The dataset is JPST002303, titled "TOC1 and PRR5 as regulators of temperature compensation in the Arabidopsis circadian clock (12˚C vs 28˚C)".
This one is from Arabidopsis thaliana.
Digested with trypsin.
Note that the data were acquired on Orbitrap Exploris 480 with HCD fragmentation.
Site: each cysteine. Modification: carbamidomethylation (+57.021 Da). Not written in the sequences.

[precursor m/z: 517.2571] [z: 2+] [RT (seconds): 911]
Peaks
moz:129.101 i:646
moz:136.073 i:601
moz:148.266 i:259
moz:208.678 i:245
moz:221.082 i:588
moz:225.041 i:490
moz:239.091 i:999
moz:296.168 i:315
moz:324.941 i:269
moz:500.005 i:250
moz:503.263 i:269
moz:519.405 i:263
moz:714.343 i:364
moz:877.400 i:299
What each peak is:
  503.263 y5+
  714.343 y8+ +GGP
  877.400 y9+ +Y
  129.101 a2+
  136.073 immonium Y
Rank 1: VGYGGPPSGSR (prob. 90%)
Mods: none; Elemental formula: C44H68N14O15; Calculated monoisotopic mass: 1032.4989 Da; Bond coverage: 3 of 10; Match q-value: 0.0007; Measured neutral mass: 1032.500 Da; Order taken from the database: V1-G2, G4-P6, P7-R11